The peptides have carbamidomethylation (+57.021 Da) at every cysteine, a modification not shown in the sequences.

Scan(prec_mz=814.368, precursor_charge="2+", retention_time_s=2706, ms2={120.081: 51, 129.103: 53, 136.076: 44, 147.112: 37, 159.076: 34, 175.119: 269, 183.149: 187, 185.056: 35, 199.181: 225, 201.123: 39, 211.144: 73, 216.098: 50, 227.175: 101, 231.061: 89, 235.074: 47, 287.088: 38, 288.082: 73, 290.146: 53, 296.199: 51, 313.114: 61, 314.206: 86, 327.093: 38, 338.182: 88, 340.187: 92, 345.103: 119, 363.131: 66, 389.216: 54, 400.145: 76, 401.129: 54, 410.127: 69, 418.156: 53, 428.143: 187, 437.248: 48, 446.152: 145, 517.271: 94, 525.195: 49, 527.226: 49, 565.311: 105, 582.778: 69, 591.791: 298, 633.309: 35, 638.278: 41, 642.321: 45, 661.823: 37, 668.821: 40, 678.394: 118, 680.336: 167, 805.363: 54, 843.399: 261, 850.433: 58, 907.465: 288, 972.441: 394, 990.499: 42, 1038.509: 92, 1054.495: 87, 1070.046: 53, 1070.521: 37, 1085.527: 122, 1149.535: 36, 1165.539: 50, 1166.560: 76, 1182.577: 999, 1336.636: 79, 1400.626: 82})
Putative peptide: DDGGTPIEYYQVDR (firm)
Modifications: none | Share of listed intensity explained: 62% | Backbone bonds with an ion: 12 of 13 | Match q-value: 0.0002 | Protein: non-specific serine/threonine protein kinase (PSYICH_LOCUS4557, A0A9P0CR31) | Location: 4762-4775 | Taxon: Psylliodes chrysocephalus | Residues the ladder does not order: none
Fragment assignments: y(9) (1182.577); y(7) (972.441); y(9)++ (591.791); y(1) (175.119); y(6) (843.399); int. PI-CO (183.149); b(5)-H2O (428.143); y(5) (680.336); b(5) (446.152); y(8) (1085.527); b(4) (345.103); y(4) (517.271); int. PIE (340.187); b(2) (231.061); int. PI (211.144); b(3) (288.082); y(3) (389.216); precursor-H2O++ (805.363); y(2) (290.146); a(5) (418.156); y(9)-NH3 (1165.539); int. GGT (216.098); b(6)-H2O (525.195); y(10)++ (642.321); imm Y (136.076); b(7)-H2O (638.278); b(4)-H2O (327.093); y(11)-H2O++ (661.823); y(10)-H2O++ (633.309); int. GT (159.076)
Probable co-eluting peptide: IISMQM(+15.99)GGDLGAVYR (2+), giving b(2) (227.175); b(3) (314.206); y(2) (338.182); y(3) (437.248); y(5) (565.311); y(6) (678.394); y(9) (907.465); y(10) (1054.495); y(13) (1400.626)

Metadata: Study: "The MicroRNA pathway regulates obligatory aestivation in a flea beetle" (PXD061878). Sample organism: Psylliodes chrysocephalus. Conditions of this sample: material: whole body, adult females (pool of 4). The peptides come from proteins digested with trypsin. Tandem mass spectra were obtained on Q Exactive by means of HCD fragmentation.